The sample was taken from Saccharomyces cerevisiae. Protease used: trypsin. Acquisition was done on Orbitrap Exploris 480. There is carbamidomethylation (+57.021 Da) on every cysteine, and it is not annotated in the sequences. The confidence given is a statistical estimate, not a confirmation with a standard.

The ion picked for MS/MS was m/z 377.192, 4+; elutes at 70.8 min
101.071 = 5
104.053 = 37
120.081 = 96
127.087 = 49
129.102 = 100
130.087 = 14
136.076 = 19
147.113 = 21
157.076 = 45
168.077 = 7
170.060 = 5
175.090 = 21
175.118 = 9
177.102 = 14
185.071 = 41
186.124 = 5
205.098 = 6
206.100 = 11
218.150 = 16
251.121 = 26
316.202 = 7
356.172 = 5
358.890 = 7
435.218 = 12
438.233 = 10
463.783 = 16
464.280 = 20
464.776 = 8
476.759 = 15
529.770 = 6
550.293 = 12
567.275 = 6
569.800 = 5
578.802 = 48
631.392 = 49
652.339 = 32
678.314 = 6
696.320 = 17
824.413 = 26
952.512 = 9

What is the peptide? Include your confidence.
AMFGFKKEEGYAK (99%)

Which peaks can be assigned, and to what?
104.053 Imm-M; 120.081 Imm-F; 129.102 y1-H2O; 130.087 y1-NH3; 136.076 Imm-Y; 147.113 y1; 175.090 a2; 177.102 internal FG-CO; 205.098 internal FG; 218.150 y2; 438.233 y4; 476.759 y8^2; 550.293 y9^2; 567.275 y5; 569.800 y10-H2O^2; 578.802 y10^2; 652.339 y11^2; 678.314 y6-H2O; 696.320 y6; 824.413 y7; 952.512 y8